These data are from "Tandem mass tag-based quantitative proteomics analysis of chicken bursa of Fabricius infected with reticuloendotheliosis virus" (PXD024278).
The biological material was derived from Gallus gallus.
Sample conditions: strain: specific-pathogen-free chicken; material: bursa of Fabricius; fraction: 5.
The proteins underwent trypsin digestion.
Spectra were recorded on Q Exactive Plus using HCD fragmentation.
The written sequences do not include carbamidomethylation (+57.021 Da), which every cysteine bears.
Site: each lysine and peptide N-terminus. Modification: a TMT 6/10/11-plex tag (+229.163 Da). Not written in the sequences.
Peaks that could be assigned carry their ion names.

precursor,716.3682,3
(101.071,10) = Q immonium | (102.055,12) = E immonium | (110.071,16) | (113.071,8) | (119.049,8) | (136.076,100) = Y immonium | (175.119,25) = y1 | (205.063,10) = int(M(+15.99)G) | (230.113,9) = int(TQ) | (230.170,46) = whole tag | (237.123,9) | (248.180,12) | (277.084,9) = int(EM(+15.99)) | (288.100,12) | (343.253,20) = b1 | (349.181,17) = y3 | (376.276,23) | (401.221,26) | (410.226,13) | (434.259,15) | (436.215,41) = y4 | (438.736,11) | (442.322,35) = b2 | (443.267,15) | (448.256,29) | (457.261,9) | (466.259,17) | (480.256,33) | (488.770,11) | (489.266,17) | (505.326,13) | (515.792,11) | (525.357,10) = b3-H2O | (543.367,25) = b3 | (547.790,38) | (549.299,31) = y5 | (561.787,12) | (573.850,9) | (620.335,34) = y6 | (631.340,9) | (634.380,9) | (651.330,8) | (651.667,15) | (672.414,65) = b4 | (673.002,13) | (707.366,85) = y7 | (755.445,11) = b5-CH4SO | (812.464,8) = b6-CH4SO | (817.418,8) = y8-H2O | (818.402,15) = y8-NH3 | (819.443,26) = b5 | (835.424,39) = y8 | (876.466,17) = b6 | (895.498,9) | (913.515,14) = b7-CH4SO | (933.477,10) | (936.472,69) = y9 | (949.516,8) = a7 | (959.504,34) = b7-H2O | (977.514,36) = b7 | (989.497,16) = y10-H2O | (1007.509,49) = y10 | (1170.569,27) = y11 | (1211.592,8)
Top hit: LVTEM(+15.99)GTYATQSALSSSR [0.99]
Monoisotopic mass: 2146.0779 Da | Mass error: +2.3 ppm | Share of listed intensity explained: 68% | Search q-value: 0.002 | Protein: Coatomer subunit beta (COPB1, Q5ZIA5) | Residues whose order the peaks leave open: none